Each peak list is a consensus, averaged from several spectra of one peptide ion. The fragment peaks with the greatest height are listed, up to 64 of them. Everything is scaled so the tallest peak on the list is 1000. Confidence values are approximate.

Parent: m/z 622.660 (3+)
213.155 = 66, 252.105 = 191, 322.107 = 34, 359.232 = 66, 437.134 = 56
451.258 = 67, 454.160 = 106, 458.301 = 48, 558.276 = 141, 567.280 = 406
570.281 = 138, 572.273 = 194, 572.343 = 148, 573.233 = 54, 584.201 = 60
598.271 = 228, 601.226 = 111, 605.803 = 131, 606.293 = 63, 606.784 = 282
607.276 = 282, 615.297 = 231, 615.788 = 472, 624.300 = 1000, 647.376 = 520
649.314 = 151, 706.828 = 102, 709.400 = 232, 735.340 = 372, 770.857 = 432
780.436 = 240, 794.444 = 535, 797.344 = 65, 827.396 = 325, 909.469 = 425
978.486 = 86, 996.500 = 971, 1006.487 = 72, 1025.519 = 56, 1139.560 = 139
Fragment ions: b2 (213.155), y3 (359.232), y4 (458.301), y11(2+) (570.281), y5 (572.343), y12(2+) (605.803), y13(2+) (649.314), y14(2+) (706.828), y6 (709.400), y15(2+) (735.340), y16(2+) (770.857), y7 (780.436), y17(2+) (827.396), y9 (1025.519), y11 (1139.560)
Suggested sequence: IVLAGDSAGGNMAHNVAIR [0.99]
Molecular formula: C78H132N26O25S
Explained intensity: 28%
Residues the ladder does not order: I1-V2, N11-M12, A17-R19

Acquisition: The sample is from Zea mays. How were the ions fragmented? By CID.